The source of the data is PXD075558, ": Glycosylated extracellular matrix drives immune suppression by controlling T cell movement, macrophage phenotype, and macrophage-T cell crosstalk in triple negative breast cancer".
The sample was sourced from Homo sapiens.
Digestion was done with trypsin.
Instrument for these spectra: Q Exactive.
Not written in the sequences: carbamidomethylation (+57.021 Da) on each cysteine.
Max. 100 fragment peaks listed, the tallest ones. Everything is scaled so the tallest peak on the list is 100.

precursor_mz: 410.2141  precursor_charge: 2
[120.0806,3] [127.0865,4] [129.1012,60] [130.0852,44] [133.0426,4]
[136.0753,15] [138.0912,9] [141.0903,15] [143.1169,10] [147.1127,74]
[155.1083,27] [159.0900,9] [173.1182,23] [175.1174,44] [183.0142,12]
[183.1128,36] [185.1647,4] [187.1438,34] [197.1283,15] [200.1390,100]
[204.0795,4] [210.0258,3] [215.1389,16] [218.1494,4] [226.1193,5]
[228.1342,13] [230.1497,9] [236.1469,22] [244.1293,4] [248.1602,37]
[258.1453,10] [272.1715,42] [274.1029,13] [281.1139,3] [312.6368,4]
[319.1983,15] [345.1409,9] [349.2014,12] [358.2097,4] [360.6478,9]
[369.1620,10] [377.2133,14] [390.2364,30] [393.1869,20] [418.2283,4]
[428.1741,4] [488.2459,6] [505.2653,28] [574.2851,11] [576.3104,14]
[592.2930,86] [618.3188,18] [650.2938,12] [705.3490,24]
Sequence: NLSDAATK
Confidence: 99%
Modifications: none | Calculated monoisotopic mass: 818.4134 Da | Precursor error: +0.3 ppm | Matched intensity: 50% | Bonds covered: 6 of 7 | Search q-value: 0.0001 | Taxon: Homo sapiens
Annotation: 129.1012: y1-H2O; 130.0852: y1-NH3; 147.1127: y1; 200.1390: a2; 228.1342: b2; 230.1497: y2-H2O; 244.1293: y5-H2O^2; 248.1602: y2; 274.1029: internal SDA; 319.1983: y3; 345.1409: internal SDAA; 390.2364: y4; 505.2653: y5; 574.2851: y6-H2O; 592.2930: y6